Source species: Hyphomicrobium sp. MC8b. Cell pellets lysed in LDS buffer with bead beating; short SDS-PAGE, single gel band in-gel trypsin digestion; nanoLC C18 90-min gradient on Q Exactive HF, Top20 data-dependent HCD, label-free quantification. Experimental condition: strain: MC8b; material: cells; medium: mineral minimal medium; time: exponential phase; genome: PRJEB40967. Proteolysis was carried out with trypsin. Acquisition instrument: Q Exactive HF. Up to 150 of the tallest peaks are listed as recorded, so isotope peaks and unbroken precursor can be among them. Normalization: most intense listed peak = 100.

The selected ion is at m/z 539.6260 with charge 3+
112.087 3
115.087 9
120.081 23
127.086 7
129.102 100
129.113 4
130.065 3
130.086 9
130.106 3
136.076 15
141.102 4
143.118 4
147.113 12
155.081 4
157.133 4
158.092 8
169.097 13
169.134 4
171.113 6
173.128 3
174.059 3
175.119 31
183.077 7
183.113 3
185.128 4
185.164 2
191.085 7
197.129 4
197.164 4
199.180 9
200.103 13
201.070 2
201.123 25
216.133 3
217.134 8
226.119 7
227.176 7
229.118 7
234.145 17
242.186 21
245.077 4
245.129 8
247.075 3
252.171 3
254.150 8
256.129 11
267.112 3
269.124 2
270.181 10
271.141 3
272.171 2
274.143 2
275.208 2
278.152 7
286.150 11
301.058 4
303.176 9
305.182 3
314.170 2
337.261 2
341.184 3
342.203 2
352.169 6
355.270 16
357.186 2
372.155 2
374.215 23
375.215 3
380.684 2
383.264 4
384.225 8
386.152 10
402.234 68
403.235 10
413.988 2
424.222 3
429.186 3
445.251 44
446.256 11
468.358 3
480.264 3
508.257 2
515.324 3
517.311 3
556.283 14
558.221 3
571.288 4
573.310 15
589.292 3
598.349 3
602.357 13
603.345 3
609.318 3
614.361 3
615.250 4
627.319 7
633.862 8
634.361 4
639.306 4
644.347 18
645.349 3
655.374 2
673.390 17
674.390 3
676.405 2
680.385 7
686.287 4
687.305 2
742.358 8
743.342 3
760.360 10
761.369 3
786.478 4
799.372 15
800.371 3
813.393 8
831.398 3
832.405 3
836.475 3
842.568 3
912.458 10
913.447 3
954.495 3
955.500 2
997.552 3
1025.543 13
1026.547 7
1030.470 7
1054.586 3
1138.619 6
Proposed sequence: TPVGSFNGALASLPASK (confidence 95%) / TVPGSFNGALASLPASK (confidence 5%)
The order of two neighbouring residues is in doubt.
Monoisotopic mass: 1615.8570 Da | Matched intensity: 37% | Bonds covered: 10 of 16 | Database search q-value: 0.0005 | Order not shown by the fragments: T1-F6, N7-G8
Ions assigned (top candidate):
- 147.113: y1
- 234.145: y2
- 305.182: y3
- 402.234: y4
- 515.324: y5
- 602.357: y6
- 673.390: y7
- 786.478: y8
- 589.292: b6
- 760.360: b8
- 831.398: b9
- 129.102: y1-H2O
- 130.086: y1-NH3
- 216.133: y2-H2O
- 384.225: y4-H2O
- 655.374: y7-H2O
- 424.222: b5-H2O
- 571.288: b6-H2O
- 742.358: b8-H2O
- 743.342: b8-NH3
- 813.393: b9-H2O
- 171.113: a2
- 270.181: a3
- 254.150: internal-PVG
- 256.129: internal-PAS
- 341.184: internal-PVGS
- 120.081: imm F
- 403.235: y4 iso1
- 674.390: y7 iso1
- 761.369: b8 iso1
- 832.405: b9 iso1